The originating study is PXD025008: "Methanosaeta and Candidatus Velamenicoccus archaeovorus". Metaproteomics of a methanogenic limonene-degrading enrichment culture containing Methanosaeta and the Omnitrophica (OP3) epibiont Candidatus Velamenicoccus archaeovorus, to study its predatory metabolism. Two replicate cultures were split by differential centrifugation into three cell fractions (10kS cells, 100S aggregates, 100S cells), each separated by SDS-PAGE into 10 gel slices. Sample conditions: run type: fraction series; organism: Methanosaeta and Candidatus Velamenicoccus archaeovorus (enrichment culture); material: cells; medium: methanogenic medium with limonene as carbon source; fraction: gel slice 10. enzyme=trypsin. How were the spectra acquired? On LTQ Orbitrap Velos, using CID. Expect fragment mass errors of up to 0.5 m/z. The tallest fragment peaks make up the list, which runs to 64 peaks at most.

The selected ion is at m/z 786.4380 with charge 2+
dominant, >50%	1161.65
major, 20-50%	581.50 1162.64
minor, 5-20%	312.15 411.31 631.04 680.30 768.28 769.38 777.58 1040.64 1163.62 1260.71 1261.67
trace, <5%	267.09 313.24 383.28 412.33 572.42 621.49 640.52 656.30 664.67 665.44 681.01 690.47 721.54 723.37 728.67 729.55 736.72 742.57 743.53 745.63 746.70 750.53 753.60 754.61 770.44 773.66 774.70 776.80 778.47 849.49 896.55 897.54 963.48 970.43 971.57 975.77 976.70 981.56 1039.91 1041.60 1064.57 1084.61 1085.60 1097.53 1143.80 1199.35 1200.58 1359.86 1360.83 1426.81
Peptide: VLVVPTNEELM(ox)IAK
Confidence: 0.99
Modifications: oxidation on M11 | Theoretical neutral mass: 1570.8640 Da | Precursor mass error: -1.6 ppm
Labelled peaks: 312.15: b3, 383.28: a4, 411.31: b4, 412.33: b4 M+1, 581.50: y10^2 or a6, 631.04: y11^2, 777.58: p-18^2, 849.49: y7, 981.56: b9, 1064.57: y9, 1161.65: y10, 1162.64: y10 M+1, 1260.71: y11, 1261.67: y11 M+1, 1359.86: y12